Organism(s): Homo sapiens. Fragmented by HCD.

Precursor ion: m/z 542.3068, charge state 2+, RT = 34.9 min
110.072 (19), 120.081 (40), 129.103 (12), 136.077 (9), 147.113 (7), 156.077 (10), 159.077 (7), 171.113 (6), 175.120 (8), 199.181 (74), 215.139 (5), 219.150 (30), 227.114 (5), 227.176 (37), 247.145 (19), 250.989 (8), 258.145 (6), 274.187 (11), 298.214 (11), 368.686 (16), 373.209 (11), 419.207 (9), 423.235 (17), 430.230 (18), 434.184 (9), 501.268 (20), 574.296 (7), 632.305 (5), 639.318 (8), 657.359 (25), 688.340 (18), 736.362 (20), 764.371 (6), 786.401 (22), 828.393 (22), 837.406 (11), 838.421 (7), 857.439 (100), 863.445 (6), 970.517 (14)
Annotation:
y1 +K	147.113
y3 +PE	373.209
y4 +G	430.230
y5 +A	501.268
y7 +GV	657.359
y8 +E	786.401
y9 +A	857.439
y10 +L	970.517
b2 +LL	227.176
b3 +A	298.214
y1-H2O	129.103
y2-H2O	258.145
a2	199.181
internal VA	171.113
Possible identities: {"LLAEGVAGPEK": 0.99}
Mass error: +1.7 ppm
Explained intensity: 52%
Precursor neutral mass: 1082.599 Da